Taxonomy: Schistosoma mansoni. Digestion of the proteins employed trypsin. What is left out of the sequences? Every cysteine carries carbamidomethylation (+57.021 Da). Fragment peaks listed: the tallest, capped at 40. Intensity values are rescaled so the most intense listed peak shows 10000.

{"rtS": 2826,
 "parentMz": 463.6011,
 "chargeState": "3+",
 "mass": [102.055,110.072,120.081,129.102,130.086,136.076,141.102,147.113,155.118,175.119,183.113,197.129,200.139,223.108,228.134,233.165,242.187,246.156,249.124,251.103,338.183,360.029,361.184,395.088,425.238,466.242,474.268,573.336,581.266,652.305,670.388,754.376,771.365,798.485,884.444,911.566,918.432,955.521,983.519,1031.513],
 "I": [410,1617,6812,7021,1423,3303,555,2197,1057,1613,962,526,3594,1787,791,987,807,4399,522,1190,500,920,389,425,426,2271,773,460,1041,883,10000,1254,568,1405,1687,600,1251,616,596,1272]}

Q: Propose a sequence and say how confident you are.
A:
1) NLSYLKPVLDAR - 99%

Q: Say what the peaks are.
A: 136.076 = imm Y, 175.119 = y1, 200.139 = a2, 228.134 = b2, 246.156 = y2, 361.184 = y3, 425.238 = int. PVLD, 474.268 = y4, 573.336 = y5, 670.388 = y6, 798.485 = y7, 911.566 = y8

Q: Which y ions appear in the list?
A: y1, y2, y3, y4, y5, y6, y7 and y8.